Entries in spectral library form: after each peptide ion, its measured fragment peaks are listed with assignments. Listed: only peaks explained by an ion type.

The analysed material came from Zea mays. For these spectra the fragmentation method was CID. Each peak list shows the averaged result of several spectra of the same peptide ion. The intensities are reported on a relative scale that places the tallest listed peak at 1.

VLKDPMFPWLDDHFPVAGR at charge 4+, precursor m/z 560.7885
402.237 (0.114) y4
456.274 (0.204) b4
470.562 (0.154) y12+++
472.214 (0.144) internal KDPM
482.260 (0.106) y5-NH3
491.188 (0.096) internal DPMF
499.291 (1.000) y5
507.235 (0.128) y9++
553.326 (0.244) b5
563.777 (0.328) y10++
627.268 (0.220) internal PWLDD
646.356 (0.421) y6
648.302 (0.147) y11-NH3++
656.816 (0.478) y11++
684.365 (0.643) b6
705.341 (0.833) y12++
764.325 (0.252) internal PWLDDH
783.414 (0.277) y7
831.433 (0.267) b7
898.442 (0.187) y8
1013.466 (0.274) y9
1126.548 (0.191) y10
Chance of being right: 99%

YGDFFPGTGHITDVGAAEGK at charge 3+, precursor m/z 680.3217
336.112 (0.159) b3
455.185 (0.129) a4
467.186 (0.051) internal GDFF
483.180 (0.118) b4
532.263 (0.064) y6
602.251 (0.183) a5
630.245 (0.164) b5
631.329 (0.051) y7
656.819 (0.079) y14++
674.311 (0.061) parent-H2O+++
674.638 (0.085) parent-NH3+++
696.341 (0.050) y15-H2O++
705.345 (1.000) y15++
746.355 (0.051) y8
778.878 (0.298) y16++
847.404 (0.117) y9
852.411 (0.151) y17++
909.925 (0.192) y18++
929.432 (0.074) y19-H2O++
938.434 (0.237) y19++
960.489 (0.051) y10
Chance of being right: 99%